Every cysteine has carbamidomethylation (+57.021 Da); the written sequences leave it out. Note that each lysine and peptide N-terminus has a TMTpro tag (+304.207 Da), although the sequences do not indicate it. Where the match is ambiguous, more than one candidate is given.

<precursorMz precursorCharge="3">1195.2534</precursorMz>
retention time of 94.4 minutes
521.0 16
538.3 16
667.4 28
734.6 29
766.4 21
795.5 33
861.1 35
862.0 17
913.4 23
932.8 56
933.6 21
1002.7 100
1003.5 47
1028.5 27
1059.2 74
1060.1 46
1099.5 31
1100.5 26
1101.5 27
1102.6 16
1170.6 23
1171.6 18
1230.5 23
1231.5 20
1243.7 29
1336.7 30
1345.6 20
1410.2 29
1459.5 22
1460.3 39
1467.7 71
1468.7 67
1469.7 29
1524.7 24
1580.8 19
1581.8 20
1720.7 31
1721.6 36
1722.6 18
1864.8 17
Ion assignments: 538.3: y2 +SK | 667.4: y3 +E | 766.4: y4 +V | 913.4: y5 +F | 1028.5: y6 +D | 1099.5: y7 +A | 1170.6: y8 +A | 1467.7: y11 +PSL | 734.6: y11^2 | 1580.8: y12 +L | 932.8: y15^2 +PAD | 1101.5: b7 | 1230.5: b8 +E | 1345.6: b9 +N(deam) | 795.5: b11^2 +DE | 1720.7: b12 +M | 861.1: b12^2 | 1002.7: b15^2 +PAD | 1059.2: b16^2 +L | 1459.5: b24^2 | 1100.5: y7 iso1 | 1102.6: b7 iso1 | 1171.6: y8 iso1 | 1231.5: b8 iso1 | 1468.7: y11 iso1 | 1581.8: y12 iso1 | 1721.6: b12 iso1
Top hit: SHCIAEVEN(deam)DEMPADLPSLAADFVESK
Estimated confidence: 0.45
Alternatives: none close
Measured neutral mass: 3582.738 Da

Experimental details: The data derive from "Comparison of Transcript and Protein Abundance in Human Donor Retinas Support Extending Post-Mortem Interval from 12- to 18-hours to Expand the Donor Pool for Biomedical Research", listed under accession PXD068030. Organism(s): Homo sapiens. Conditions of this sample: material: retina (macular punch inferior to fovea); mixed in multiplex: post-mortem interval 12 h and 18 h, 7 donors; fraction: high pH fraction 21% acetonitrile. Digestion enzyme: trypsin. Fragment spectra were generated by CID and measured on Orbitrap Eclipse. Expect fragment mass errors of up to 0.5 m/z.